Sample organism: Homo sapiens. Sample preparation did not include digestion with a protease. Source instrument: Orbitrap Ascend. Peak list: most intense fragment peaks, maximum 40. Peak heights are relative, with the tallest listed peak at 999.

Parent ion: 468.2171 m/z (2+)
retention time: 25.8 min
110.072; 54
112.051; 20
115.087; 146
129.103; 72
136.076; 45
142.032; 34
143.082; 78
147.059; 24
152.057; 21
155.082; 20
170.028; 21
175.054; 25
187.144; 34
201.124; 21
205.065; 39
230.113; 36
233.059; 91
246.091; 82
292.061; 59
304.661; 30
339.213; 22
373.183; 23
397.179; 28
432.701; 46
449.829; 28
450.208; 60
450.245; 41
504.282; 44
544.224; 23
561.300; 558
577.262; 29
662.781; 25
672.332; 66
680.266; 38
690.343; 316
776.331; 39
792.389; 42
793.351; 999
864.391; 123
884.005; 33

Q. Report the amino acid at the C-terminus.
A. L/I, that is, leucine or isoleucine.

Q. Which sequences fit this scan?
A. {"AACEGSREI": "99%"}

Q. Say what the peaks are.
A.
  504.282 y4
  561.300 y5
  690.343 y6
  793.351 y7
  397.179 y7++
  864.391 y8
  432.701 y8++
  143.082 b2
  246.091 b3
  672.332 y6-H2O
  776.331 y7-NH3
  115.087 a2
  147.059 AC-CO internal
  175.054 AC internal
  205.065 CE-CO internal
  233.059 CE internal
  373.183 SRE internal

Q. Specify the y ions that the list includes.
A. y4, y5, y6, y7 and y8.